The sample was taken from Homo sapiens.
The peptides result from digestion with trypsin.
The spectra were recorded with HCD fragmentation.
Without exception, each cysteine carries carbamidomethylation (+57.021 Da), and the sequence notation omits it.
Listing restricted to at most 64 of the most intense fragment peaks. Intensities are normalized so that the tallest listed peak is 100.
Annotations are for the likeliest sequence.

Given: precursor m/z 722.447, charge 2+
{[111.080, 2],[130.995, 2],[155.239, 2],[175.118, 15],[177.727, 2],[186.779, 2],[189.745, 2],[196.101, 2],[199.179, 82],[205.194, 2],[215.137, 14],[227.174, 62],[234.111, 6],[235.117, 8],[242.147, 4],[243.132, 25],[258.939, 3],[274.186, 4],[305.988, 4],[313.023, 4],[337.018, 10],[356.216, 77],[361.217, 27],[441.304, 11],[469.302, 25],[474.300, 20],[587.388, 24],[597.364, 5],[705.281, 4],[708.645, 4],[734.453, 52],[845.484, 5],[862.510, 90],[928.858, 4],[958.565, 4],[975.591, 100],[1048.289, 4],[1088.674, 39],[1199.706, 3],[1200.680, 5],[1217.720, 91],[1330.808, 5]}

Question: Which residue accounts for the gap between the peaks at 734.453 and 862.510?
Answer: The spacing of 128.057 matches glutamine (Q), whose residue mass is 128.059.

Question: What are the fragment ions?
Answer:
175.118 → y1
199.179 → a2
215.137 → internal-IE-28
227.174 → b2
242.147 → internal-LQ
243.132 → internal-IE
274.186 → y2
356.216 → b3
361.217 → y3
441.304 → a4
469.302 → b4
474.300 → y4
587.388 → y5
734.453 → y6
845.484 → y7-17
862.510 → y7
958.565 → y8-17
975.591 → y8
1088.674 → y9
1199.706 → y10-18
1200.680 → y10-17
1217.720 → y10
1330.808 → y11

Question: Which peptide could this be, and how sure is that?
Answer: IIEILQFILSVR, probability 0.99

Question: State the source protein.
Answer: Inositol 1,4,5-trisphosphate-gated calcium channel ITPR2 (ITPR2, Q14571), residues 973 to 984.

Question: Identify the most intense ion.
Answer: Peak at m/z 975.591, assigned y8: the last 8 residues (LQFILSVR), charge 1+.

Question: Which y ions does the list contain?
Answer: y1, y2, y3, y4, y5, y6, y7, y8, y9, y10 and y11.